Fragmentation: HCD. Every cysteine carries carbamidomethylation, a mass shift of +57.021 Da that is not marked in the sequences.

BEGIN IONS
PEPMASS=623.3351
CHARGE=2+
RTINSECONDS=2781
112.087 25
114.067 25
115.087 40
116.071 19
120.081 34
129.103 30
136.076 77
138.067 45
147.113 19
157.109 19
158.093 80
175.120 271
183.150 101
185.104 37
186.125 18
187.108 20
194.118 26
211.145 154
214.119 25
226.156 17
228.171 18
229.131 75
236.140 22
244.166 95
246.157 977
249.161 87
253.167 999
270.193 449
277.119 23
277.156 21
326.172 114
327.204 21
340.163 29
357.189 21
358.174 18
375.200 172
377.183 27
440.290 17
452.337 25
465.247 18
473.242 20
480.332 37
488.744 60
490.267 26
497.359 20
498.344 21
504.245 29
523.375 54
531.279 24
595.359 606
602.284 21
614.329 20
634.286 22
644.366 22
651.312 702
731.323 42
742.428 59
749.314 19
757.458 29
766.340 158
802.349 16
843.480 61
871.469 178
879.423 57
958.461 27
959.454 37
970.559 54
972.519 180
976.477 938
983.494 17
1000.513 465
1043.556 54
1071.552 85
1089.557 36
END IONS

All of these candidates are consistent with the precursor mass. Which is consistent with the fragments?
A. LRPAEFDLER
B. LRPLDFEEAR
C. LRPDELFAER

(B)
b and y ions that find a matching peak: 6 for A, 16 for B and 8 for C.

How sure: very high, 99%
Interpreted peaks: 253.167 is b2-NH3, 246.157 is y2, 976.477 is y8, 651.312 is y5, 595.359 is b5, 1000.513 is b8, 270.193 is b2, 175.120 is y1, 972.519 is a8, 871.469 is b7, 375.200 is y3, 766.340 is y6, 211.145 is internal PL, 326.172 is internal PLD, 183.150 is internal PL-CO, 1071.552 is b9, 158.093 is y1-NH3, 229.131 is y2-NH3, 843.480 is a7, 488.744 is y8^2, 742.428 is b6, 879.423 is y7, 1043.556 is a9, 731.323 is internal PLDFEE, 959.454 is y8-NH3, 480.332 is b4, 120.081 is immonium F, 504.245 is y4, 958.461 is y8-H2O, 452.337 is a4, 112.087 is immonium R-NH3, 277.119 is internal FE, 634.286 is y5-NH3, 357.189 is y3-H2O, 602.284 is internal PLDFE, 614.329 is parent-H2O^2, 473.242 is internal PLDF, 749.314 is y6-NH3, 157.109 is y1-H2O, 358.174 is y3-NH3, 983.494 is b8-NH3